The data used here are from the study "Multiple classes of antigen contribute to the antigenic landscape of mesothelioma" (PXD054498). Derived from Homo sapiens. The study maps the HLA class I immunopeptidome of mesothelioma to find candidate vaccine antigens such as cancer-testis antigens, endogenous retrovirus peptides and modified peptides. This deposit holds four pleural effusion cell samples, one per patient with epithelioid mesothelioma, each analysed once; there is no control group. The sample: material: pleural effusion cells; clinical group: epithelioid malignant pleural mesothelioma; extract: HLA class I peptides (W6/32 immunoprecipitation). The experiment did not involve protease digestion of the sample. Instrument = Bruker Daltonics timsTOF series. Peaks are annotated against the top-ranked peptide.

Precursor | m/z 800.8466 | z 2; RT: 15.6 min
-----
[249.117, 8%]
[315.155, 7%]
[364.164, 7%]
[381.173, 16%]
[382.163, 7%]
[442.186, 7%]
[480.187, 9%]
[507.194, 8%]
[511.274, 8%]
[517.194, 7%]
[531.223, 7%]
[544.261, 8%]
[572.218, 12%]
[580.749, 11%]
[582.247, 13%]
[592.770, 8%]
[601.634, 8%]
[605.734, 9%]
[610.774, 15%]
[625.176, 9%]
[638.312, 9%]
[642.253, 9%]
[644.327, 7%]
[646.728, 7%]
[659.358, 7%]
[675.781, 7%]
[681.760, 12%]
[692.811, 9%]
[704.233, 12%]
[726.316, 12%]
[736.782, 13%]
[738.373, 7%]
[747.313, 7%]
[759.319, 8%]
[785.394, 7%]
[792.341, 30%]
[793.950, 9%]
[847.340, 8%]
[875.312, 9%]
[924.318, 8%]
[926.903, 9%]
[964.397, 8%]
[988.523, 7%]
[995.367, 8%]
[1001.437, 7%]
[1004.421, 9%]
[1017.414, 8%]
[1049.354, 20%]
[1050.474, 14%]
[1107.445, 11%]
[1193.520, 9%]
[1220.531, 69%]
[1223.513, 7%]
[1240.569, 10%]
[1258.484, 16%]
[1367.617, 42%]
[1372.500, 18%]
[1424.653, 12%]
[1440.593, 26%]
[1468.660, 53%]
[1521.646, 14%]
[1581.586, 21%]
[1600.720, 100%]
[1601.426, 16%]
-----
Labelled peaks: 381.173 [y3]; 638.312 [y6]; 692.811 [y13++]; 747.313 [b7]; 1050.474 [b10]; 1107.445 [b11]; 1220.531 [b12]; 610.774 [b12++]; 1367.617 [b13]; 1468.660 [b14]; 364.164 [y3-NH3]; 517.194 [b10-NH3++]; 675.781 [b13-NH3++]; 726.316 [b14-NH3++]; 792.341 [prec-NH3++]; 1600.720 [prec]
Hits:
1. SETESRGSESGIFTN (0.99)
Mods: none | Elemental formula: C64H101N19O29 | Calculated mass: 1599.7013 Da | Error: -14.1 ppm | Explained intensity: 46% | Bonds covered: 8 of 14 | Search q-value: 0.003 | Source protein: Fibrinogen alpha chain (FGA, P02671) | Location: 542-556 | Organism: Homo sapiens | Neutral mass: 1599.679 Da | Residues the ladder does not order: S1-E2, T3-G7, S8-E9